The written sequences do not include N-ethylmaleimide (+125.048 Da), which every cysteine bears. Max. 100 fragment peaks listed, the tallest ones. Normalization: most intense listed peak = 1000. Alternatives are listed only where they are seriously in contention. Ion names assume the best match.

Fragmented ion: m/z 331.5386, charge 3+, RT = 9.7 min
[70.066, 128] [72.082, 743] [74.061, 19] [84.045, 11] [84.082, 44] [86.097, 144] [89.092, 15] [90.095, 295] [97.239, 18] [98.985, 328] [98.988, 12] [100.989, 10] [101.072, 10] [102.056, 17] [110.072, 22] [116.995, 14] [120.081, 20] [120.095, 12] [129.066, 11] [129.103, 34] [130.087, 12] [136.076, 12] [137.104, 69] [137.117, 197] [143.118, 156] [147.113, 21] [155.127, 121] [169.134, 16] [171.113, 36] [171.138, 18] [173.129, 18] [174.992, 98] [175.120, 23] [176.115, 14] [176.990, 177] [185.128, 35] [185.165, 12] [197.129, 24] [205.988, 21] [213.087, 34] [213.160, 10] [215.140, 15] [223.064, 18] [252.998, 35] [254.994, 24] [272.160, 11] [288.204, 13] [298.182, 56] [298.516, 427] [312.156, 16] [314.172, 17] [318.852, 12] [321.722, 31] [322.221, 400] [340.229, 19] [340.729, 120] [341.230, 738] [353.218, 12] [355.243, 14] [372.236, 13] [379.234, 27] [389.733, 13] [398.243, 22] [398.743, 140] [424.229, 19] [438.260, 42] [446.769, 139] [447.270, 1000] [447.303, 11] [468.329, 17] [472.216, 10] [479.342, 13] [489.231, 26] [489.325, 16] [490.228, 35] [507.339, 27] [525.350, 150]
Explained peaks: y1 +R(+10.01) at 185.128; y3 +PP at 379.234; y5^2 +K(+8.01)R(+10.01) at 341.230; y6^2 +D at 398.743; y7^2 +P at 447.270; y7^3 at 298.516; b2 +VP at 197.129; b3 +D at 312.156; y7-H2O^2 at 438.260; a2 at 169.134; internal PD at 213.087; immonium P at 70.066; immonium V at 72.082
Assignment: VPDK(+8.01)R(+10.01)PPR(+10.01) (0.90)
Mods: a heavy SILAC label on K4, a heavy SILAC label on R5 and a heavy SILAC label on R8; Chemical formula: C24[13C]18H73N5[15N]10O11; Monoisotopic mass: 991.5921 Da; Mass error: +1.8 ppm; Intensity explained: 50%; Cleavages seen: 5 of 7; Organism: Drosophila melanogaster; Precursor neutral mass: 991.594 Da; Order taken from the database: K4-R5

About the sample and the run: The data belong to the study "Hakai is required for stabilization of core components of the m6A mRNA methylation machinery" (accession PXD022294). The material is from Drosophila melanogaster. enzyme=trypsin. Precursors were fragmented using HCD; instrument: Q Exactive Plus.